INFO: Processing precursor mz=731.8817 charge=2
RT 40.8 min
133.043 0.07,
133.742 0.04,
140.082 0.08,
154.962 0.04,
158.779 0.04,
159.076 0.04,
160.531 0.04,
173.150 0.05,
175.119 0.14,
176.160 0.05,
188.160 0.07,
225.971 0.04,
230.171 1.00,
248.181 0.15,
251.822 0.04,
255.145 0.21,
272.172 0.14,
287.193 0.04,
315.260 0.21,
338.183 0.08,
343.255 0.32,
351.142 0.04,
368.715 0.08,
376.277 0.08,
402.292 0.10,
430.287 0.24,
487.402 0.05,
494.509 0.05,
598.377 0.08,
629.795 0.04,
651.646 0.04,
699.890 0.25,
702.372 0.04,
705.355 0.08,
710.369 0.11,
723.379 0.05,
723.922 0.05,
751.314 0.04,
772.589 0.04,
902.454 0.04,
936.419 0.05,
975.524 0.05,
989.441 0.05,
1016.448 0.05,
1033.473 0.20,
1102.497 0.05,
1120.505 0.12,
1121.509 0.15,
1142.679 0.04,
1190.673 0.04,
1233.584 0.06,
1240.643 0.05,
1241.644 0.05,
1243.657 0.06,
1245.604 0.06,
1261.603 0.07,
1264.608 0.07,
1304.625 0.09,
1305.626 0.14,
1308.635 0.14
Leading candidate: [TMT6plex]-LSPAC[Carbamidomethyl]SGTSTPR
Assignment confidence: 99%
Bonds covered: 8 of 11 | Organism: Mus musculus | Observed mass: 1461.749 Da
Peak annotations: 133.043 = C(cam) immonium; 175.119 = y1; 230.171 = intact tag; 255.145 = y2-NH3; 272.172 = y2; 315.260 = a1; 343.255 = b1; 402.292 = a2; 430.287 = b2; 598.377 = b4; 705.355 = y7; 902.454 = b7; 936.419 = y9; 1016.448 = y10-NH3; 1033.473 = y10; 1102.497 = y11-H2O; 1120.505 = y11; 1121.509 = y11 iso1

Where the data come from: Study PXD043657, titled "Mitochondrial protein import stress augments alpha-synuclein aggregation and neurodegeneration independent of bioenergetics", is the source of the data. Material from Mus musculus was analysed. Sample conditions: material: spinal cord, Triton X-100 insoluble fraction; extract: 0.5% Triton X-100 insoluble fraction. Protein digestion was performed with trypsin. The experiment used Orbitrap Fusion Lumos as its mass spectrometer.